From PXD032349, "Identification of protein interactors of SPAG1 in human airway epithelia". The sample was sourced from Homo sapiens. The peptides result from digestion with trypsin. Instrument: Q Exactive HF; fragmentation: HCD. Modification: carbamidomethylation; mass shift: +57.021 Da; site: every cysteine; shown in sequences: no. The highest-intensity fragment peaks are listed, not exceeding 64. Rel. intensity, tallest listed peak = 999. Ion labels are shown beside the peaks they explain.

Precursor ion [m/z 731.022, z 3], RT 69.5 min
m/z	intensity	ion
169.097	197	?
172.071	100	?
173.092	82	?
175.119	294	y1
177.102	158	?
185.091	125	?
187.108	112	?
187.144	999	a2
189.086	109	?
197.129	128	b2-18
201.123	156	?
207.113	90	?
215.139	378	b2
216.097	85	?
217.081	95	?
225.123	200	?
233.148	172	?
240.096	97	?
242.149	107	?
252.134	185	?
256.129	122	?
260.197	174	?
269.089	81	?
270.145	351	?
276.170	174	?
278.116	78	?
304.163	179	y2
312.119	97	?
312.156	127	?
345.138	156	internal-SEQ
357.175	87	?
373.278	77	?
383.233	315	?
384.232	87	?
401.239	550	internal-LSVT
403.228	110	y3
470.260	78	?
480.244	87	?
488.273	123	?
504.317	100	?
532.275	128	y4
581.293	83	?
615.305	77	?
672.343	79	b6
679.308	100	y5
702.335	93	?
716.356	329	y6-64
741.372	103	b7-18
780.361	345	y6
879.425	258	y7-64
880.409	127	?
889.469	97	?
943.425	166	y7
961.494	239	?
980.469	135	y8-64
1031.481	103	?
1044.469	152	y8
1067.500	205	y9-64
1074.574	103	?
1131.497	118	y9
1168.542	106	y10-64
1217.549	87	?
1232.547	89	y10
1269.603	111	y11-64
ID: TLSEQLSVTTSTYTM[+15.9949]EVER, 0.99
Mods: oxidation on M15 | Formula: C91H151N23O37S | Monoisotopic mass: 2190.0362 Da | Matched intensity: 50% | Backbone bonds with an ion: 12 of 18 | From protein: Unconventional myosin-Vb (MYO5B, Q9ULV0) | Position in protein: 943-961 | Protein's organism: Homo sapiens | Precursor neutral mass: 2190.044 Da | Order taken from the database: T1-L2, S3-L6, S7-T9